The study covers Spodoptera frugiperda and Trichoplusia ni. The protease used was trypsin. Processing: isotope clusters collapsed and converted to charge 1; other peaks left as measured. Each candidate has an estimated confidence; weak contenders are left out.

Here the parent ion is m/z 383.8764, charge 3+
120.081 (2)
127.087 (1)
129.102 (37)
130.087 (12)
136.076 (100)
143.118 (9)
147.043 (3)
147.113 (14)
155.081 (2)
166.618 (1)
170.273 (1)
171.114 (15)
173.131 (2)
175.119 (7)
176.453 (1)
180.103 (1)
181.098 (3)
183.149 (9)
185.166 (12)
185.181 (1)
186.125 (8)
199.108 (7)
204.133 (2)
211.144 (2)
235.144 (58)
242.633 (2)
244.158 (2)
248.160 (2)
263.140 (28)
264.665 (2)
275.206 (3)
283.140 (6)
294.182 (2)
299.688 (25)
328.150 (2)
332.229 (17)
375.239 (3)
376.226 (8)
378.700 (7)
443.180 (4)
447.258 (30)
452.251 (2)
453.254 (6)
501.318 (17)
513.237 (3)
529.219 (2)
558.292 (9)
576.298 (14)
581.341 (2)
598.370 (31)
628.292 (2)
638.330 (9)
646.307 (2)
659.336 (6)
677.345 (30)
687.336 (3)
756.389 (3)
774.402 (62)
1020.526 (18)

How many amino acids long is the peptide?
Number of residues: 10.

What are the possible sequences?
YVLPTEN(deam)GKK (confidence 99%)

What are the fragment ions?
129.102 y1-H2O; 130.087 y1-NH3; 136.076 imm(Y); 147.113 y1; 166.618 y3^2; 171.114 internal-PT-CO; 181.098 internal-PT-H2O; 183.149 internal-LP-CO; 186.125 internal-GK; 199.108 internal-PT; 211.144 internal-LP; 235.144 a2; 263.140 b2; 275.206 y2; 328.150 internal-PTE; 332.229 y3; 376.226 b3; 378.700 y7-H2O^2; 443.180 internal-PTEN(deam); 447.258 y4; 558.292 y5-H2O; 576.298 y5; 628.292 internal-PTEN(deam)GK; 659.336 y6-H2O; 677.345 y6; 756.389 y7-H2O; 774.402 y7

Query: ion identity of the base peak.
m/z 136.076 is imm(Y): the immonium ion of tyrosine.